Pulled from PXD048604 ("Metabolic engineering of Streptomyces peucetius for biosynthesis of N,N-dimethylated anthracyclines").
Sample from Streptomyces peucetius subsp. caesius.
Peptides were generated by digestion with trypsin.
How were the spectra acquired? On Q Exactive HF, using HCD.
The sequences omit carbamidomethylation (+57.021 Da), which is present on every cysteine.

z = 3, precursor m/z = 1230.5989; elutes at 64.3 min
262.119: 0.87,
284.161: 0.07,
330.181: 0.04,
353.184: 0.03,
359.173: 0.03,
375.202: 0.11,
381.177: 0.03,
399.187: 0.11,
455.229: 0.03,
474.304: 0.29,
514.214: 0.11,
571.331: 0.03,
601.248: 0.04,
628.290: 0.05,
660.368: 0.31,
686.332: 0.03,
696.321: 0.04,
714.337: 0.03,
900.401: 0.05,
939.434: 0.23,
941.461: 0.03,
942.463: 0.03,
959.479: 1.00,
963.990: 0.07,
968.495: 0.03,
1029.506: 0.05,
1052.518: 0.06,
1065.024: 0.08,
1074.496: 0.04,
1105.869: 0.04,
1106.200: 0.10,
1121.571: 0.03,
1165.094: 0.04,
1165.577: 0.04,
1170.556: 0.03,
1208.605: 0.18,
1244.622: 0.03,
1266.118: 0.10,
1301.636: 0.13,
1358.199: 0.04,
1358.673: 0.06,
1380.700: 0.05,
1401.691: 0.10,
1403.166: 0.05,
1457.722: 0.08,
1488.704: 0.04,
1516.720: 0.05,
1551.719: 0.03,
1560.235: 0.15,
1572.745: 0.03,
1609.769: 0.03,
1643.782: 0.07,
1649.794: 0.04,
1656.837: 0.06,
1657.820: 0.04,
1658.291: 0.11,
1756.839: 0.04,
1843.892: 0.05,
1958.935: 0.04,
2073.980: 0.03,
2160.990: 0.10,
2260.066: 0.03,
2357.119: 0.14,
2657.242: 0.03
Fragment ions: y(4) 474.304, y(6) 660.368, y(9) 959.479, y(10) 1074.496, y(12) 1244.622, y(16) 1656.837, y(19)^2+ 963.990, y(20)^2+ 1029.506, y(21)^2+ 1065.024, y(22)^2+ 1121.571, y(23)^2+ 1165.094, y(24)^2+ 1208.605, y(25)^2+ 1266.118, y(26)^2+ 1301.636, y(28)^2+ 1401.691, y(30)^2+ 1516.720, y(31)^2+ 1560.235, y(32)^2+ 1609.769, y(33)^2+ 1658.291, y(33)^3+ 1105.869, b(2) 262.119, b(3) 375.202, b(5) 571.331, y(9)-18 941.461, y(9)-17 942.463, y(11)-17 1170.556, y(31)-17^2+ 1551.719, y(33)-17^2+ 1649.794, b(4)-17 455.229, int PVS 284.161, int PVSD 399.187, int PVSDD 514.214, int PVSDDS 601.248, y(33)^3+ isotope 1106.200
Suggested sequence: FNLPVSDDSLADSSLAMGGRPAPFGLDPSDADTVVR (confident, 99%)
Chemical formula: C159H249N43O56S | Precursor mass error: +1.9 ppm | Matched intensity: 74%